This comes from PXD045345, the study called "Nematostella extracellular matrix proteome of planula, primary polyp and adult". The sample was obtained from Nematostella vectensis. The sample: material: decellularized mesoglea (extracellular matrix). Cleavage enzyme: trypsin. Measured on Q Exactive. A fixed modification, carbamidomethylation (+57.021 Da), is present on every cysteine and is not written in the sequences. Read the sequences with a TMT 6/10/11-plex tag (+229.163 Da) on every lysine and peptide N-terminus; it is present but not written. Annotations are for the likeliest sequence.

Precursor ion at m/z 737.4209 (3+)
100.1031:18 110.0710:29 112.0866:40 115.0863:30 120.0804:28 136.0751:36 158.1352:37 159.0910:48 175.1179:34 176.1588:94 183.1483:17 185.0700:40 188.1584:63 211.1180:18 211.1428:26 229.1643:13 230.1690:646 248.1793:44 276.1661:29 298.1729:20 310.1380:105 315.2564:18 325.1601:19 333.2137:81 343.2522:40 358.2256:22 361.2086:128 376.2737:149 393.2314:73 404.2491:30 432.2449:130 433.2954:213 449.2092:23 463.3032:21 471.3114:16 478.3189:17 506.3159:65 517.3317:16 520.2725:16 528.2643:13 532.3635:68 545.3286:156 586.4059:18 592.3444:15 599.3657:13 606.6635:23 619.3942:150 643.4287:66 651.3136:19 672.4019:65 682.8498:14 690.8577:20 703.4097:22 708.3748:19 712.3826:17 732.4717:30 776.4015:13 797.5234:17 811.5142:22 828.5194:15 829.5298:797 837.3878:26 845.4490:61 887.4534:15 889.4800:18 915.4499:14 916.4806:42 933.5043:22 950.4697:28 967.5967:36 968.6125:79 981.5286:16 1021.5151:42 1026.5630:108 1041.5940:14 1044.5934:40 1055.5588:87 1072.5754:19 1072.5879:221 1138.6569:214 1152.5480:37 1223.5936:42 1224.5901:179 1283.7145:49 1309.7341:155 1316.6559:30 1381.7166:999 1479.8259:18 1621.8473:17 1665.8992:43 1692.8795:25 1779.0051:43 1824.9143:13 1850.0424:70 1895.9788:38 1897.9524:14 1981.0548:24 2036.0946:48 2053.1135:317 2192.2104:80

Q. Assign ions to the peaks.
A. y1+ 376.2737; y2+ 433.2954; y3+ 532.3635; y4+ 619.3942; y5+ 732.4717; y6+ 829.5298; y9+ 1138.6569; y12+ 1479.8259; y13+ 1665.8992; y14+ 1779.0051; y15+ 1850.0424; b1+ 361.2086; b2+ 432.2449; b3+ 545.3286; b5+ 845.4490; b6+ 916.4806; b7+ 1072.5879; b10+ 1381.7166; b14++ 889.4800; y5-NH3++ 358.2256; y6-H2O+ 811.5142; b7-NH3+ 1055.5588; b10-NH3++ 682.8498; a1+ 333.2137; a2+ 404.2491; a3+ 517.3317; a7+ 1044.5934; int. PL-CO 183.1483; int. PL 211.1428; int. PLS 298.1729; int. PPD 310.1380; int. PPDPL 520.2725; int. WNAR 528.2643; immonium R-NH3 112.0866; immonium W 159.0910; whole tag 230.1690

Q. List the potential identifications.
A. MALWNARPPDPLSVGK (99%)

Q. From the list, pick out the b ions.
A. b1, b2, b3, b5, b6, b7, b10 and b14.

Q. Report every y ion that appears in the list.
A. y1, y2, y3, y4, y5, y6, y9, y12, y13, y14 and y15.